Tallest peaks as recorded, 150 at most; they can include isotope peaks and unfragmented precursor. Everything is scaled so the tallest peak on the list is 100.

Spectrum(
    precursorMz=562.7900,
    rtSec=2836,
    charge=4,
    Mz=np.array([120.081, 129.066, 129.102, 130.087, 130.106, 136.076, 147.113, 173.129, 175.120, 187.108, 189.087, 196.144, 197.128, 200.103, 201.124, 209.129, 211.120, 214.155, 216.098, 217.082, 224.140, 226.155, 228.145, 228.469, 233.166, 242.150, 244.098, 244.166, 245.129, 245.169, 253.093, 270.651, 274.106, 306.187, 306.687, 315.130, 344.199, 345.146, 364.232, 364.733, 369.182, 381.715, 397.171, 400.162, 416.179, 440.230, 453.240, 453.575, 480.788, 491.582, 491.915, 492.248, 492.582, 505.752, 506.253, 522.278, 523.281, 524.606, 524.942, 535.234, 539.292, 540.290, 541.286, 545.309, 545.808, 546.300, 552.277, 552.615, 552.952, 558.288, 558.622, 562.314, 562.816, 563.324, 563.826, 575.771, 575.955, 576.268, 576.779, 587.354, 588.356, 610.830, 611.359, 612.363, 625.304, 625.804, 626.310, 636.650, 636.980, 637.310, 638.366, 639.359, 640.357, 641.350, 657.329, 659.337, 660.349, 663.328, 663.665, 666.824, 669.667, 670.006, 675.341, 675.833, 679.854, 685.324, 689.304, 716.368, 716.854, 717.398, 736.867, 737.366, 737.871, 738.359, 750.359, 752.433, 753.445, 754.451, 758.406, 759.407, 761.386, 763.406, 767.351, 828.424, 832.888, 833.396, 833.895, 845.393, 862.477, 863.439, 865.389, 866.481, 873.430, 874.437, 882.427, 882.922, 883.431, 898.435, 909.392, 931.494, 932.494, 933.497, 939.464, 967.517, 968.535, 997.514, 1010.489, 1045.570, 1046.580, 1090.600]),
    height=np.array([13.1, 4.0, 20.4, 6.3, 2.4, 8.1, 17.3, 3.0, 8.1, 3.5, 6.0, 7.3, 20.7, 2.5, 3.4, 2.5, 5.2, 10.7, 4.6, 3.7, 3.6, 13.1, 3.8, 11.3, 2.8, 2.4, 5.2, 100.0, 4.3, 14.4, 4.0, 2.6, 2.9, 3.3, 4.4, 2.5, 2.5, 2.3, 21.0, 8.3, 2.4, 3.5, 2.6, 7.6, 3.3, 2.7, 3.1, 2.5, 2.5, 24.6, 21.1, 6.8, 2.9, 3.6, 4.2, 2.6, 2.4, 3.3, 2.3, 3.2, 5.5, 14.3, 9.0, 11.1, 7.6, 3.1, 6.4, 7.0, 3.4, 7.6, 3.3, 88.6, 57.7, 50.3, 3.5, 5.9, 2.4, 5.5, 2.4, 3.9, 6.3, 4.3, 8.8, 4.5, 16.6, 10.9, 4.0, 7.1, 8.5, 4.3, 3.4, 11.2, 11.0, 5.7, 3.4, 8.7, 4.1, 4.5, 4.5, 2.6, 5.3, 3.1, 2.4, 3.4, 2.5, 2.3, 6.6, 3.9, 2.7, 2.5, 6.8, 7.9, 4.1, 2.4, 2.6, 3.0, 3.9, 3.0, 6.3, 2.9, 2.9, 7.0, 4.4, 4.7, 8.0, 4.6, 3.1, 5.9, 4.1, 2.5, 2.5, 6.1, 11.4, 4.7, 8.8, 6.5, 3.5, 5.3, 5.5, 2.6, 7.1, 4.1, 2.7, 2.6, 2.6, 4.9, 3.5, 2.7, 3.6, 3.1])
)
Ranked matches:
  QLVARPDVVEMHDVTAQDPK 90%
Formula: C96H158N28O32S
Calculated monoisotopic mass: 2247.1318 Da
Taxon: Homo sapiens
What each peak is: y1-H2O at 129.102; y1-NH3 at 130.087; y1-H2O 13C at 130.106; y1 at 147.113; a2 at 214.155; b2-H2O at 224.140; y2-H2O at 226.155; b2 at 242.150; y2 at 244.166; y2 13C at 245.169; int AQD at 315.130; b7-H2O 2+ at 381.715; int TAQD at 416.179; b9-H2O 2+ at 480.788; y9 2+ at 505.752; y9 2+ 13C at 506.253; b10-H2O 2+ at 545.309; b10-H2O 2+ 13C at 545.808; y5 at 558.288; b11-H2O 2+ at 610.830; y17 3+ at 636.650; y17 3+ 13C at 636.980; y17 3+ 13C2 at 637.310; y6 at 659.337; y18 3+ at 669.667; y18 3+ 13C at 670.006; b12-NH3 2+ at 679.854; y12 2+ at 685.324; b13-H2O 2+ at 736.867; b13-NH3 2+ at 737.366; b13-NH3 2+ 13C at 737.871; y7 at 758.406; y7 13C at 759.407; b7-NH3 at 763.406; b8-NH3 at 862.477; y8 at 873.430; y8 13C at 874.437; y9 at 1010.489; b10-NH3 at 1090.600

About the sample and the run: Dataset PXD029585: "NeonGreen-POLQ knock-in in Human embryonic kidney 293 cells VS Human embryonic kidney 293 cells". The sample was prepared from Homo sapiens. Sample details: strain: HEK-293T; material: nuclear extract; extract: mNeonGreen-Trap immunoprecipitation. Proteolysis: trypsin. The instrument was Orbitrap Exploris 480, and the fragmentation method was HCD.